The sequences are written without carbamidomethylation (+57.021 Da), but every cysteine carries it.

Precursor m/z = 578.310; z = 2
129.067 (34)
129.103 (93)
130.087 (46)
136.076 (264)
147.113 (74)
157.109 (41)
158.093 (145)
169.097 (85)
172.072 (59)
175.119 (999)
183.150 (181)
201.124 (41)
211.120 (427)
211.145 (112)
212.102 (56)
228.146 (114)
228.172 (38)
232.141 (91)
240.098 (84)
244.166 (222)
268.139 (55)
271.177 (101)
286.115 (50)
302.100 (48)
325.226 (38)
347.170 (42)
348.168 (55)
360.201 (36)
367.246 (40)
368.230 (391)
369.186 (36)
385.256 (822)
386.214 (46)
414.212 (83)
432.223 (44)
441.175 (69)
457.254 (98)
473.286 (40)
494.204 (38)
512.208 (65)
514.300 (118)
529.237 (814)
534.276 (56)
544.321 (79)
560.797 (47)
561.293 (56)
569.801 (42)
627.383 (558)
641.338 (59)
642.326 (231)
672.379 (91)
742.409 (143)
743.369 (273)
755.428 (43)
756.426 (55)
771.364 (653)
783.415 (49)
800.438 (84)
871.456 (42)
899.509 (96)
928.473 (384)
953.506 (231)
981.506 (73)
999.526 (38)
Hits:
1. ARGEDIEPLR - 99%
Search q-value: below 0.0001 | Organism: Proteus mirabilis | Residues whose order the peaks leave open: A1-R2, P8-L9
Annotation: 157.109 (y_1-H2O) | 158.093 (y_1-NH3) | 175.119 (y_1) | 183.150 (internal-PL-CO) | 211.120 (b_2-NH3) | 211.145 (internal-PL) | 228.146 (b_2) | 268.139 (b_3-NH3) | 271.177 (y_2-NH3) | 302.100 (internal-GED) | 367.246 (y_3-H2O) | 368.230 (y_3-NH3) | 385.256 (y_3) | 386.214 (a_4) | 414.212 (b_4) | 512.208 (b_5-NH3) | 514.300 (y_4) | 529.237 (b_5) | 534.276 (y_9-NH3^2) | 569.801 (parent-NH3^2) | 627.383 (y_5) | 642.326 (b_6) | 742.409 (y_6) | 743.369 (a_7) | 771.364 (b_7) | 871.456 (y_7) | 928.473 (y_8) | 953.506 (a_9) | 981.506 (b_9)
Probable co-eluting peptide: QEVQQALNAR [z=2] - 360.201 (y_3) | 473.286 (y_4) | 544.321 (y_5) | 672.379 (y_6) | 800.438 (y_7) | 899.509 (y_8)

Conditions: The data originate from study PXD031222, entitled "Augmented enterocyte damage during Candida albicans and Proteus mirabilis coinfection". The study covers Candida albicans and Proteus mirabilis HI4320. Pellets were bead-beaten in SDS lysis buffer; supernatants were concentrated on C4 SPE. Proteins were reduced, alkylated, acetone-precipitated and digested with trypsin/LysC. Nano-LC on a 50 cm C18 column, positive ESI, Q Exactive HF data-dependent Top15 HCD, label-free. Conditions of this sample: strain: HI4320; medium: KBM cell culture medium; treatment: none (unconditioned medium); time: 5 h. Digestion enzyme: trypsin. Measured on Q Exactive HF.